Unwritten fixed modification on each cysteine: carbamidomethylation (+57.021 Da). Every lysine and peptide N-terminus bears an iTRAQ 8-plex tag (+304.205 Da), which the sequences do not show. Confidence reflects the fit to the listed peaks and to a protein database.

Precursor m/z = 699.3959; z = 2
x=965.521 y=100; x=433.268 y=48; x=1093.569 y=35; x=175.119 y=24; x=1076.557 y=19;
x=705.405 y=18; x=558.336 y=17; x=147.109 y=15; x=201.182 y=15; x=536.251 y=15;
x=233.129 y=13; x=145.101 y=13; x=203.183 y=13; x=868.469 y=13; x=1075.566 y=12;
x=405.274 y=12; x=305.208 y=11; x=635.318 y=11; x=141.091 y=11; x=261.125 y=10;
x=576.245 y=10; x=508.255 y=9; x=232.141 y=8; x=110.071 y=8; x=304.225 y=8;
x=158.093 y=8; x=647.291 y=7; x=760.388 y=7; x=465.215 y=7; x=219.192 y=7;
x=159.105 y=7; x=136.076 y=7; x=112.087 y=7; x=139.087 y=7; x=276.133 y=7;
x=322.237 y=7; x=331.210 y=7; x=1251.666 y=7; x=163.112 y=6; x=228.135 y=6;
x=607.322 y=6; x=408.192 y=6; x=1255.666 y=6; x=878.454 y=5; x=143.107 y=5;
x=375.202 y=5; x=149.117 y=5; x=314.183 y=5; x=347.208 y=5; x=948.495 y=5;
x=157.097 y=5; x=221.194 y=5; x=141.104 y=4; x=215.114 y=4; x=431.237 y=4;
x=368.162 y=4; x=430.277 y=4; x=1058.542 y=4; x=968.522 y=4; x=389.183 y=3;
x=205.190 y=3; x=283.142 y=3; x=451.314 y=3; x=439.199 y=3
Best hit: QPYFGAVVGR
Probability: 99%
Theoretical neutral mass: 1396.7770 Da
Explained intensity: 56%
Backbone bonds with an ion: 8 of 9
Protein match: Aldose 1-epimerase (GALM, A0A452EPB0)
Protein's organism: Capra hircus
Precursor neutral mass: 1396.777 Da
Matched peaks: {"y1 +R": 175.119, "y2 +G": 232.141, "y3 +V": 331.210, "y4 +V": 430.277, "y6 +GA": 558.336, "y7 +F": 705.405, "y8 +Y": 868.469, "y9 +P": 965.521, "b1 +Q": 433.268, "b6": 968.522, "y1-NH3": 158.093, "y2-NH3": 215.114, "y3-NH3": 314.183, "y9-NH3": 948.495, "a1": 405.274, "int(VG)": 157.097, "int(GAV)": 228.135, "int(PY-CO)": 233.129, "int(PY)": 261.125, "int(FGA)": 276.133, "int(YFG)": 368.162, "int(FGAV)": 375.202, "int(PYF)": 408.192, "int(YFGA)": 439.199, "int(PYFG)": 465.215, "int(PYFGA)": 536.251, "int(PYFGAV)": 635.318, "imm R-NH3": 112.087, "imm Y": 136.076}

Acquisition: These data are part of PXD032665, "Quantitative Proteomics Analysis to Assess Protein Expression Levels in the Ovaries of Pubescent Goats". The sample was prepared from Capra hircus. Recorded for this sample: strain: Anhui white goat; material: ovary; itraq mix: prepubertal and pubertal ovaries. Proteolysis: trypsin. MS/MS acquired on Q Exactive HF.